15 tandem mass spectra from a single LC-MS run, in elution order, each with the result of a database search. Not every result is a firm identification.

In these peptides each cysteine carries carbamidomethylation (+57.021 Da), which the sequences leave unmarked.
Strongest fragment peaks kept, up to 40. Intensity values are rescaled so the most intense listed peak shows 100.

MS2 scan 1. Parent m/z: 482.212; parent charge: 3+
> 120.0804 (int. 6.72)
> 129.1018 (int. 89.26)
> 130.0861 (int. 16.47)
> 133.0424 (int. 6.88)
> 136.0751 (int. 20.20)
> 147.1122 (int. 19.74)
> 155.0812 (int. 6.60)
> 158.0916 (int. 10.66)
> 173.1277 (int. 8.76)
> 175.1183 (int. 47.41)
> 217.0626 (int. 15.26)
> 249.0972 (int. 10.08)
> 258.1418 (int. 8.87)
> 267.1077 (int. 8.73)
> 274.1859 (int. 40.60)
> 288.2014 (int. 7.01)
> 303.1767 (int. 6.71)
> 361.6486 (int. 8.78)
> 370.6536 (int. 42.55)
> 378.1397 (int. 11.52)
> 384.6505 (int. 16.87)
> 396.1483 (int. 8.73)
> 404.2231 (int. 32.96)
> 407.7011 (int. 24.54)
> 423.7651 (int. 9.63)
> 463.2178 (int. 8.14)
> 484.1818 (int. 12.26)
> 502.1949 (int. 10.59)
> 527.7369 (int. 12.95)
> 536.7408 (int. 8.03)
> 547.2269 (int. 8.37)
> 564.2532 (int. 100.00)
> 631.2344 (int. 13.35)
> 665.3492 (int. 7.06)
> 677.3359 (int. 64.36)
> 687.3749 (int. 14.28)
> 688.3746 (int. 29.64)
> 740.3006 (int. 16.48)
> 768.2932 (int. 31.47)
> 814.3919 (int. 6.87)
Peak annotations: y1-H2O+ (129.1018) | y1-NH3+ (130.0861) | y1+ (147.1122) | b2-H2O+ (249.0972) | y2-H2O+ (258.1418) | b2+ (267.1077) | b7++ (384.6505) | y6+ (677.3359) | b7+ (768.2932)
Matches: {"HEGENNSSKDAEK": "60%", "another sequence or form": "40%"}

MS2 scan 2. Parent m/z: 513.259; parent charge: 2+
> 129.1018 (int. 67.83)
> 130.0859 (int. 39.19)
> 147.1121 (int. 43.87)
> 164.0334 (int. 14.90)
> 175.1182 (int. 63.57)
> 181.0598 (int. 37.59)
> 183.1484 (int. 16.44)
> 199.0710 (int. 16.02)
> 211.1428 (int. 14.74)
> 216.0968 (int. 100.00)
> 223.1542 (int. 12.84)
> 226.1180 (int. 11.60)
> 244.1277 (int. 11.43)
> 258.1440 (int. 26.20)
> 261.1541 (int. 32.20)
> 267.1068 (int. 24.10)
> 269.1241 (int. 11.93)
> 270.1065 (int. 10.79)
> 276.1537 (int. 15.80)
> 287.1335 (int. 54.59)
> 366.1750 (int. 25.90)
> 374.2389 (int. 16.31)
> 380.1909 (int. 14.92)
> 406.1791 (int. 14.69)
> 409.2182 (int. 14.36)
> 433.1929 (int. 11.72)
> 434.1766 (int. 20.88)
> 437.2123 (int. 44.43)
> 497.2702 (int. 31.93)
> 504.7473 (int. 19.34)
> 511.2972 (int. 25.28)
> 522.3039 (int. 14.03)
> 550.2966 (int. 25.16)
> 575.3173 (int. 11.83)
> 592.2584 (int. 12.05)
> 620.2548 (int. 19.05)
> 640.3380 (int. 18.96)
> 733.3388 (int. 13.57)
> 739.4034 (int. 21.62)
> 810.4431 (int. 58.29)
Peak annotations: y1-H2O+ (129.1018) | y1-NH3+ (130.0859) | y1+ (147.1121) | y2-H2O+ (258.1440) | y2+ (276.1537) | b4-H2O+ (433.1929) | b4-NH3+ (434.1766) | prec-NH3++ (504.7473) | y4+ (575.3173) | b5-NH3+ (620.2548) | b6-NH3+ (733.3388)
Matches: {"QGQHWLEK": "80%", "another sequence or form": "20%"}

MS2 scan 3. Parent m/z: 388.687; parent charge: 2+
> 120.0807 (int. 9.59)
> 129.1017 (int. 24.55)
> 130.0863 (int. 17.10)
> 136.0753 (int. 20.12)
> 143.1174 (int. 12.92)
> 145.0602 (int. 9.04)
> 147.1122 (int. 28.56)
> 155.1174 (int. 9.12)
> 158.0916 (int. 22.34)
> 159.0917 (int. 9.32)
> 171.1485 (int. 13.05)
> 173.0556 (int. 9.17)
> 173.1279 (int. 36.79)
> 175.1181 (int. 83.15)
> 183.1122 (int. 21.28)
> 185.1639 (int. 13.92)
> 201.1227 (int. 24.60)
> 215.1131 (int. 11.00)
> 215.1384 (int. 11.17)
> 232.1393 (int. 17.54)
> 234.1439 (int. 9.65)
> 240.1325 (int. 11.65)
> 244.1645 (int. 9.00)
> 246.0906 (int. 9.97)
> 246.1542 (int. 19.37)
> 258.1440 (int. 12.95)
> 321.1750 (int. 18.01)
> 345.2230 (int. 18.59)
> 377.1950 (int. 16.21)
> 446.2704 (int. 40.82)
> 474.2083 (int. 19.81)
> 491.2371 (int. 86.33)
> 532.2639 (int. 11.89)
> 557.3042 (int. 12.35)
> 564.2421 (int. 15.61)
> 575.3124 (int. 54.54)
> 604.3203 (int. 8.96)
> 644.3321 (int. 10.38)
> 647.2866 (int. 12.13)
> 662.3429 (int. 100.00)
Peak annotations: a2+ (145.0602) | y1-NH3+ (158.0916) | b2+ (173.0556) | y1+ (175.1181) | y2+ (246.1542) | a3+ (258.1440) | y3+ (377.1950) | y4-NH3+ (474.2083) | y4+ (491.2371) | y5+ (604.3203)
Matches: {"DGINMAR": "90%"}
Taxon: Mus musculus

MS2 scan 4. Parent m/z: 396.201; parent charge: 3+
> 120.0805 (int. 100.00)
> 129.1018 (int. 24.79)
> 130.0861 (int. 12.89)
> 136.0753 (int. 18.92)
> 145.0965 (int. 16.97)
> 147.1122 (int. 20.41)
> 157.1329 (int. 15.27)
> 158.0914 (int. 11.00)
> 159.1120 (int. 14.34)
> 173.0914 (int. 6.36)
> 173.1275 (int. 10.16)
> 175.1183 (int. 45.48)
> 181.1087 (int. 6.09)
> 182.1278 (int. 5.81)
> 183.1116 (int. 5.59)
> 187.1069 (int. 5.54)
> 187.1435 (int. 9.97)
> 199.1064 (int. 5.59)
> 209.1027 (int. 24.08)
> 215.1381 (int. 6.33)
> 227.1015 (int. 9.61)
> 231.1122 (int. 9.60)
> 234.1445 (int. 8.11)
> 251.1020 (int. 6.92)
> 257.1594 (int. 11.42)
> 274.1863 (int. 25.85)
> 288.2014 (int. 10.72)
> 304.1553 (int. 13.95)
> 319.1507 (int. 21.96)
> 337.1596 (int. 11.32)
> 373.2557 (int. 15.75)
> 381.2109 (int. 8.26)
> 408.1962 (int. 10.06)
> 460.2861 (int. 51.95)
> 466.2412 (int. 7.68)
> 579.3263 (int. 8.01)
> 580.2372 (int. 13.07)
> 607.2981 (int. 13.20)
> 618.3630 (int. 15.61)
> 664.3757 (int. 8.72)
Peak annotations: no assignments
Matches: no reliable match

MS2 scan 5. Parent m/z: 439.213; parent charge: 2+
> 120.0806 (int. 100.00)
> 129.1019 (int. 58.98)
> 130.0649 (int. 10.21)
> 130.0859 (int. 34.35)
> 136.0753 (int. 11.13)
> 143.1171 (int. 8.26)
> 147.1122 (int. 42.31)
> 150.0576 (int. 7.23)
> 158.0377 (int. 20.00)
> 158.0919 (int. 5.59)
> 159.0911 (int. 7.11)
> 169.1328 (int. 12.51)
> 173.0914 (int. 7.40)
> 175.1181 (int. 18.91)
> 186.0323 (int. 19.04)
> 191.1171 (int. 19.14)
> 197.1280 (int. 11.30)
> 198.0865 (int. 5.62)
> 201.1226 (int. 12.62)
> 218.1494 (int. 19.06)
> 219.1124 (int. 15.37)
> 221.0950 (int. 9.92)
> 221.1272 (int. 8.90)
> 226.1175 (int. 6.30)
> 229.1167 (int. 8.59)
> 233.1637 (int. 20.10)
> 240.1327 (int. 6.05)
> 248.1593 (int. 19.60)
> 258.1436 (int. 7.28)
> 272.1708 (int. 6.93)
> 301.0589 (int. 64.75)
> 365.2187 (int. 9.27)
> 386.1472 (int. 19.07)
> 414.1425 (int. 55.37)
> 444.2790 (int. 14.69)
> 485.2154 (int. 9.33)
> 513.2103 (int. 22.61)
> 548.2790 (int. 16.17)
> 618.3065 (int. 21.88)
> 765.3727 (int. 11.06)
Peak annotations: y1-H2O+ (129.1019) | y1-NH3+ (130.0859) | y1+ (147.1122) | a2+ (201.1226) | y2+ (218.1494) | b2+ (229.1167)
Matches: {"LDTNESAK": "25%", "KAEDESAK": "15%", "another sequence or form": "60%"}
The evidence is split between these peptides.

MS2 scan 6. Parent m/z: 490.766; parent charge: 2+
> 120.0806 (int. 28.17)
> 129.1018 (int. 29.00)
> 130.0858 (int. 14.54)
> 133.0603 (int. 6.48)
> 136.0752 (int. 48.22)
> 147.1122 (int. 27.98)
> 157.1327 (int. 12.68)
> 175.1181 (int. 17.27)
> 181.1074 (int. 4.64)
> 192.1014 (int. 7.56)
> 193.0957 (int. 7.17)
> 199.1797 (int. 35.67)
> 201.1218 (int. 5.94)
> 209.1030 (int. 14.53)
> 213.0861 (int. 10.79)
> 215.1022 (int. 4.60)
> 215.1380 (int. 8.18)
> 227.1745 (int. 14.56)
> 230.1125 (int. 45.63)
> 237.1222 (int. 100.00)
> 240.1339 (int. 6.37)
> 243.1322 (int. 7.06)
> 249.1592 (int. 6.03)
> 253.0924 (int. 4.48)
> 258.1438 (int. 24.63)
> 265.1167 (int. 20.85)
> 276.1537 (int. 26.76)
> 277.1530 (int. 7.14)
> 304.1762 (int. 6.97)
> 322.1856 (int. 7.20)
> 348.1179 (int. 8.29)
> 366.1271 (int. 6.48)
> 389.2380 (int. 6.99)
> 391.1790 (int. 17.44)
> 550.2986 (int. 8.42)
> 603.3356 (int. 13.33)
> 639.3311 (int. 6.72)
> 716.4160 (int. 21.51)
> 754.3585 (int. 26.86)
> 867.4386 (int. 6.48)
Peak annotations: y1-H2O+ (129.1018) | y1-NH3+ (130.0858) | immonium Y (136.0752) | y1+ (147.1122) | a2+ (199.1797) | b2+ (227.1745) | y2-H2O+ (258.1438) | y2+ (276.1537) | int. SDY-H2O (348.1179) | int. SDY (366.1271) | y3+ (389.2380) | y6+ (754.3585) | y7+ (867.4386)
Matches: {"LLSDYIEK": "90%"}
Taxon: Mus musculus

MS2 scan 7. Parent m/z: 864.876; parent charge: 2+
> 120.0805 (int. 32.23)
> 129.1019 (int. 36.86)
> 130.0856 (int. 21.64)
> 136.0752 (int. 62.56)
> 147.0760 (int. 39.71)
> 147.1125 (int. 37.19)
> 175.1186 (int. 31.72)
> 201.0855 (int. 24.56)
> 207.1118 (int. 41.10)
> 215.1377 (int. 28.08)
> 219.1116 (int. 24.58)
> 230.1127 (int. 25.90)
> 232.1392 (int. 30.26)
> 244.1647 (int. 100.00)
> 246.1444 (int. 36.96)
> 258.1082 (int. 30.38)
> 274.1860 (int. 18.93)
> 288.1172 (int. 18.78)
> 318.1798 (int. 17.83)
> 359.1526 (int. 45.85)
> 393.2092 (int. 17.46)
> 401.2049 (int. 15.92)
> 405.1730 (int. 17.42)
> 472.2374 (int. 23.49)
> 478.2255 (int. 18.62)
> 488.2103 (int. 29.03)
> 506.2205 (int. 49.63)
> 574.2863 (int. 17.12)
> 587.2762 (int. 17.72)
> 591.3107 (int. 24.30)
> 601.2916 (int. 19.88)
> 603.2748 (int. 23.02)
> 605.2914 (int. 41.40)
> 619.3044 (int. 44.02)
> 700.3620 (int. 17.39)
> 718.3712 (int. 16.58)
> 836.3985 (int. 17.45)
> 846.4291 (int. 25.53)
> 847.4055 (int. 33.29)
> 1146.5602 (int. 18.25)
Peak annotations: no assignments
Matches: unassigned

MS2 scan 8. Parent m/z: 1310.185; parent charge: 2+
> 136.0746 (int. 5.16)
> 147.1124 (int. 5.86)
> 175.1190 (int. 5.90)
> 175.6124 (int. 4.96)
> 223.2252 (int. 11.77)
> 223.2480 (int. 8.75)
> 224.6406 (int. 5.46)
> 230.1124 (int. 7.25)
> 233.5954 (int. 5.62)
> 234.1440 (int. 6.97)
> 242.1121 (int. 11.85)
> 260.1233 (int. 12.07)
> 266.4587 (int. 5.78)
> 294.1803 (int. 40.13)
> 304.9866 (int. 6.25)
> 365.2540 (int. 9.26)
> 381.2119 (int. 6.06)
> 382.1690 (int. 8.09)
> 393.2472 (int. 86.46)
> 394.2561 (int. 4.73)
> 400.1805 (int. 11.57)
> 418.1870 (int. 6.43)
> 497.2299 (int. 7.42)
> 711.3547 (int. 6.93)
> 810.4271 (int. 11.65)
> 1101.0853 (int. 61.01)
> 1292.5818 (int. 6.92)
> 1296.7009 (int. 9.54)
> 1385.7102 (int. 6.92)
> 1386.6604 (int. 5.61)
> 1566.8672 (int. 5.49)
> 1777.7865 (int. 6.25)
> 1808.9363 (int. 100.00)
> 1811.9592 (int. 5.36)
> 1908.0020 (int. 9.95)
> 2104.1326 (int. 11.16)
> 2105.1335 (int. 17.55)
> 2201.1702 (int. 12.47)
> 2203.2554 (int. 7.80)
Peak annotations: no assignments
Matches: unidentified
Part of the spectrum fits: TSAASPPVVPSAEQPRPIVEEELSK/2 at m/z 1309.68, with y1+ (147.1124) | y2+ (234.1440) | b3+ (260.1233) | y16+ (1808.9363) | y17+ (1908.0020) | y19+ (2104.1326) | y20+ (2201.1702)

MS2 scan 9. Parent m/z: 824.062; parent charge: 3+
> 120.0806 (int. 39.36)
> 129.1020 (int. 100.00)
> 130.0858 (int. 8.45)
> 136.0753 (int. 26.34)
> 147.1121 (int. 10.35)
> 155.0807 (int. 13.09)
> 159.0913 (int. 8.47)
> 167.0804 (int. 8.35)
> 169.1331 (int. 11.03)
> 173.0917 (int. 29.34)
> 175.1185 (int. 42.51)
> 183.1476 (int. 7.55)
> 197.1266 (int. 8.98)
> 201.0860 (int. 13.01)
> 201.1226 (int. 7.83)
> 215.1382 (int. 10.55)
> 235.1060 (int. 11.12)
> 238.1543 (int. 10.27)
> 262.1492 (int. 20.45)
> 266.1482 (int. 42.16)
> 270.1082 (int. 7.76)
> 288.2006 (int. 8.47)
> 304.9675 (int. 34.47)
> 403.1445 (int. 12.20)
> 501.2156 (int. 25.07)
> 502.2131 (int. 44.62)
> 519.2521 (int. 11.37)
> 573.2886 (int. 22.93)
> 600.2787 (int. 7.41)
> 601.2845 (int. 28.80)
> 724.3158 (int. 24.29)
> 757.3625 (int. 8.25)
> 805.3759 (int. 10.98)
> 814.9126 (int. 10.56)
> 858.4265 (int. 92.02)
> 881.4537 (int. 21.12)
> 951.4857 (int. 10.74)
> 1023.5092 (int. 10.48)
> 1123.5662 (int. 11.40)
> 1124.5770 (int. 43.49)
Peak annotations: immonium F (120.0806) | a2+ (173.0917) | y1+ (175.1185) | b2+ (201.0860) | y2+ (262.1492) | y4+ (519.2521) | y7+ (858.4265)
Matches: {"AEGGTGEEHDLFAGLKPLEQESR": "60%", "another sequence or form": "40%"}

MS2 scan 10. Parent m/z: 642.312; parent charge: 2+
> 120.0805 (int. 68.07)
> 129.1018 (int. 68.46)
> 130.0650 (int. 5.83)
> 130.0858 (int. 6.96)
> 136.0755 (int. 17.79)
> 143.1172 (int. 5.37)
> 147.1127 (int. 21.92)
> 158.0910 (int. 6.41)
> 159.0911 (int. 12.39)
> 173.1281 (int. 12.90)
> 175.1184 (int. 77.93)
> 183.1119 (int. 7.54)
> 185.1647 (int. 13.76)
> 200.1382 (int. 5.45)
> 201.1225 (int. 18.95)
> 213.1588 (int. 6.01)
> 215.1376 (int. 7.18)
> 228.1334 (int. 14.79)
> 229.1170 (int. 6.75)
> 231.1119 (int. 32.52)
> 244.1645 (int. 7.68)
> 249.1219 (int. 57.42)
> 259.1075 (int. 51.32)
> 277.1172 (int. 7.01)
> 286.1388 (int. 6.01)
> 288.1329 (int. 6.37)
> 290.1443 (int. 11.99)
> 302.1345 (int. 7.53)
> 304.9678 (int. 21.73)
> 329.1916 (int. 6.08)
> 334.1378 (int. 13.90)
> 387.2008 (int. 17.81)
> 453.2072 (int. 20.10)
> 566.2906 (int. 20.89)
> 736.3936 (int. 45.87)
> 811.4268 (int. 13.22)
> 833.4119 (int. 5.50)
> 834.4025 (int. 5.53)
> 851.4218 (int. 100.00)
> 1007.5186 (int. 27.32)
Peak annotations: no assignments
Matches: unassigned

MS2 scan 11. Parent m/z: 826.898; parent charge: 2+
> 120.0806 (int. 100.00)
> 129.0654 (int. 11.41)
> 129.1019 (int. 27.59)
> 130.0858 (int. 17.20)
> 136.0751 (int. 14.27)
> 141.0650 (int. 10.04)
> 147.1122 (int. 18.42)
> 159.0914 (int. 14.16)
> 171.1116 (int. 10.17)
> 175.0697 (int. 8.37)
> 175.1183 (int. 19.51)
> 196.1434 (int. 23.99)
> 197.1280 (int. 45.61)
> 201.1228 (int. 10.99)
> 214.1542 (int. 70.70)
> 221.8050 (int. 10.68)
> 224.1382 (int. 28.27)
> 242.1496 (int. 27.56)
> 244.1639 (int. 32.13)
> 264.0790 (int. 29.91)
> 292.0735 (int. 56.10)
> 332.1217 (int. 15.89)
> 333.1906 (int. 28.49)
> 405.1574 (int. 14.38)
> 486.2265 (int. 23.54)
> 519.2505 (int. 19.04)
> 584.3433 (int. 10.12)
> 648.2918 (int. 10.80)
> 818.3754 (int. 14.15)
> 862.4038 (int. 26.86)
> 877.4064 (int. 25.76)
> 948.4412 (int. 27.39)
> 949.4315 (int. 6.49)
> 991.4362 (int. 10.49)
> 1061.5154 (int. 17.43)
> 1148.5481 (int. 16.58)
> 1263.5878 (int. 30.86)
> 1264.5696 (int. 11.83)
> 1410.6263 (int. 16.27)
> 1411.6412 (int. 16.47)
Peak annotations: no assignments
Matches: no reliable match

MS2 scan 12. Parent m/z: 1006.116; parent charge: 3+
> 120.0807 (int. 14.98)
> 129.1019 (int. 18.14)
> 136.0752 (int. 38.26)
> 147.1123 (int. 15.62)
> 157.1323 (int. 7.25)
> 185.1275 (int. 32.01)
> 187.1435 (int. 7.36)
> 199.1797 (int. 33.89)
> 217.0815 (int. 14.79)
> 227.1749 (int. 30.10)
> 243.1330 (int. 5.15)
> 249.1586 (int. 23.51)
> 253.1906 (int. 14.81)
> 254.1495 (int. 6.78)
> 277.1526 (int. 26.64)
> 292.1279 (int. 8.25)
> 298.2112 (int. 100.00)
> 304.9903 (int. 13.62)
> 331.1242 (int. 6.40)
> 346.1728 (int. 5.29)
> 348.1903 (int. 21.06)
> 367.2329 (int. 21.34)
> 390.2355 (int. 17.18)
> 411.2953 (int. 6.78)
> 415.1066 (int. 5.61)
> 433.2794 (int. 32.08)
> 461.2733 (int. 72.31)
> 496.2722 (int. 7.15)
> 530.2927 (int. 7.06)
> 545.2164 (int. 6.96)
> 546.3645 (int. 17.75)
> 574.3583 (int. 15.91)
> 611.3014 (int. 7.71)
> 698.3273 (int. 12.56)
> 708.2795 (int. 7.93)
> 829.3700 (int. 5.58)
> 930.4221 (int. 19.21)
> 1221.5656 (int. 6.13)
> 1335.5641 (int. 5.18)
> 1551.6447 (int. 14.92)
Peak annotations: no assignments
Matches: no peptide assigned

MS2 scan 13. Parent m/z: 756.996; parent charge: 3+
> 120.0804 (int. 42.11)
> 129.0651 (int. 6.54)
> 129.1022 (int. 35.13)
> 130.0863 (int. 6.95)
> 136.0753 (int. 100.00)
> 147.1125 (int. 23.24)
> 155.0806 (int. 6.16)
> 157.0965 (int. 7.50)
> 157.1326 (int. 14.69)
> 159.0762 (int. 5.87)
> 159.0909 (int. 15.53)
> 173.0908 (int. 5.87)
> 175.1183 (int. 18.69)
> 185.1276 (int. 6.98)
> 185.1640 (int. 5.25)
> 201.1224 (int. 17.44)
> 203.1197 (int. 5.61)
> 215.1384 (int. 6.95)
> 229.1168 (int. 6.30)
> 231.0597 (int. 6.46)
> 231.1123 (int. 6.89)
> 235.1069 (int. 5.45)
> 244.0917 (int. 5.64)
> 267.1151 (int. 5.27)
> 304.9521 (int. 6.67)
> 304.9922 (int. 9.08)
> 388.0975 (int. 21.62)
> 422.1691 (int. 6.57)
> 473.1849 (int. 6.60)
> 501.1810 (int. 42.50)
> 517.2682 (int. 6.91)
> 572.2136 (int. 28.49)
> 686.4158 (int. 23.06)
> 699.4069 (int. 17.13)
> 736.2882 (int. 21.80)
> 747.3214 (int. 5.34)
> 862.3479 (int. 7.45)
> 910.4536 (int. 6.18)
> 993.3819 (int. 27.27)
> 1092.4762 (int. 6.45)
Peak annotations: no assignments
Matches: no reliable match

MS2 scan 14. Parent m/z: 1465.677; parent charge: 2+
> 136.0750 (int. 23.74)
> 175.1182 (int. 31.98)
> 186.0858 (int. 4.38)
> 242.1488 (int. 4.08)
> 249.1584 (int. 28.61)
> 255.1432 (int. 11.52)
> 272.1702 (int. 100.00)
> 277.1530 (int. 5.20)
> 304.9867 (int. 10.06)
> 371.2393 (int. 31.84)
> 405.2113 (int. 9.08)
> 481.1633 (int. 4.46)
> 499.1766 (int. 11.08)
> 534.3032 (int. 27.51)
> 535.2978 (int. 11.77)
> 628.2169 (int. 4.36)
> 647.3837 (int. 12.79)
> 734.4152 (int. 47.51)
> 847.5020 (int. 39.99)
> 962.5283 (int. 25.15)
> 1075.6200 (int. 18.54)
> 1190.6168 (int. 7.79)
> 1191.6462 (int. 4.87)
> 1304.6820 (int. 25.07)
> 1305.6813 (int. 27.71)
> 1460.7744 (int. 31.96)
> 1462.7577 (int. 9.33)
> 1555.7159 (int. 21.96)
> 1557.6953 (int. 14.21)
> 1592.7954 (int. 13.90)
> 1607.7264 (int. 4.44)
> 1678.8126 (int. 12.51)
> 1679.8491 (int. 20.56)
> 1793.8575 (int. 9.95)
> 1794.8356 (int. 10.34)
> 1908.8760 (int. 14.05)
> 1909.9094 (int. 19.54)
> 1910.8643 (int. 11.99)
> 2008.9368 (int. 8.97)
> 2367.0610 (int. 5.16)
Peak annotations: no assignments
Matches: unidentified

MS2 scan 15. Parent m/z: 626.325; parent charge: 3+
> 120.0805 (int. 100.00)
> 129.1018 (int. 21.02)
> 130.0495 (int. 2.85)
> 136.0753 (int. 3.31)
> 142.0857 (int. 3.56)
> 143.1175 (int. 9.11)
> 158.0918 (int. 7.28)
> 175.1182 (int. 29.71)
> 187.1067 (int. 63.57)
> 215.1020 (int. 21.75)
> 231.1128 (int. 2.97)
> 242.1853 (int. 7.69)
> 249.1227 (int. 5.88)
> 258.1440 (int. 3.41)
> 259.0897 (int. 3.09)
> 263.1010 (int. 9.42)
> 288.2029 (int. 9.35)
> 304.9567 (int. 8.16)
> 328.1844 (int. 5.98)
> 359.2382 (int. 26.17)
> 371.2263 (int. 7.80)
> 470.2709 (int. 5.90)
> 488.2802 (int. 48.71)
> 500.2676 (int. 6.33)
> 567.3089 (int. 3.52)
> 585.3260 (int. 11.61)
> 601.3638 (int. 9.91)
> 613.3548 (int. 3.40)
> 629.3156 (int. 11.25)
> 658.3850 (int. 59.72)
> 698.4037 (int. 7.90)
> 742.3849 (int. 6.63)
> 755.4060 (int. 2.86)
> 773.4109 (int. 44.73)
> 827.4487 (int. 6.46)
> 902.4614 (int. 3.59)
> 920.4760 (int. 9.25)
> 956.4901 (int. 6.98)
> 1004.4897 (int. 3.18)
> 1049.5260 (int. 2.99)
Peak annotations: immonium F (120.0805) | y1-NH3+ (158.0918) | y1+ (175.1182) | a2+ (187.1067) | b2+ (215.1020) | int. IK (242.1853) | int. KE (258.1440) | int. EE (259.0897) | int. FD (263.1010) | y2+ (288.2029) | b3+ (328.1844) | y3+ (359.2382) | int. IKE (371.2263) | y4-H2O+ (470.2709) | y4+ (488.2802) | int. KEIE (500.2676) | b5-H2O+ (567.3089) | b5+ (585.3260) | y5+ (601.3638) | y6+ (658.3850) | b6+ (698.4037) | y7-H2O+ (755.4060) | y7+ (773.4109) | b7+ (827.4487) | y8-H2O+ (902.4614) | y8+ (920.4760) | b8+ (956.4901) | y9+ (1049.5260)
Matches: {"DVIKEIEEFDGLEALR via the M+1 peak": "90%"}

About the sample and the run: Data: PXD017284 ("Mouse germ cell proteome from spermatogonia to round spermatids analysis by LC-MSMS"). The biological source of the sample is Mus musculus. The peptides come from proteins digested with trypsin. For these measurements the instrument was Q Exactive HF and fragmentation was done by HCD.